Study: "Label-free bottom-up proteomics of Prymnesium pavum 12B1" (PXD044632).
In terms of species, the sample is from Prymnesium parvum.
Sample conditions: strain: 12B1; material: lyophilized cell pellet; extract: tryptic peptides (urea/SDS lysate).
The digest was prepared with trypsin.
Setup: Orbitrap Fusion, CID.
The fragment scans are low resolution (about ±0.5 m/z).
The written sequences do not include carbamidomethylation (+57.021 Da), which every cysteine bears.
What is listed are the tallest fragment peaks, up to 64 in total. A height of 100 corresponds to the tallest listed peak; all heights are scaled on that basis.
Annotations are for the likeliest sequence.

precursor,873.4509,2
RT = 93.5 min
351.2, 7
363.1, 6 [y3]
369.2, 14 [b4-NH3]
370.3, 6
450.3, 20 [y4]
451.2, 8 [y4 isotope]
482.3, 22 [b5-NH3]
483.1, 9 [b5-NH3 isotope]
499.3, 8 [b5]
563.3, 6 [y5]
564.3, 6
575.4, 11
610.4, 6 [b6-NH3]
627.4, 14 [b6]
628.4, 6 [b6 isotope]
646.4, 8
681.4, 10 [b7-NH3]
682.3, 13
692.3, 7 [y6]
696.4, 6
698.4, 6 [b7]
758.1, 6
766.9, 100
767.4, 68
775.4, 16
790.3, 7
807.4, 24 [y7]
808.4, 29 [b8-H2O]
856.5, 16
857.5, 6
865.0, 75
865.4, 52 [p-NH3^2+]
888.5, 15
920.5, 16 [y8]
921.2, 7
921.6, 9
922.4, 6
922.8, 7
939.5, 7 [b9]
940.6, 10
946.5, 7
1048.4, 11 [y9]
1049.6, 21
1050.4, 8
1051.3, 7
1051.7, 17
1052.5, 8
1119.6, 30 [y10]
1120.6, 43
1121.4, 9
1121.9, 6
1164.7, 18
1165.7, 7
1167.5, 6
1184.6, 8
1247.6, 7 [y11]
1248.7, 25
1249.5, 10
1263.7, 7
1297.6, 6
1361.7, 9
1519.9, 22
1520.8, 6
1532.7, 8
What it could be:
* QVSALQAQIDELSSTR: 0.99
Calculated monoisotopic mass: 1744.8955 Da
Mass error: -4.7 ppm
Matched intensity: 33%
Source protein: Uncharacterized protein (AB1Y20_006109, A0AB34J475)
Location: 174-189
Residues whose order the peaks leave open: Q1-L5, S14-R16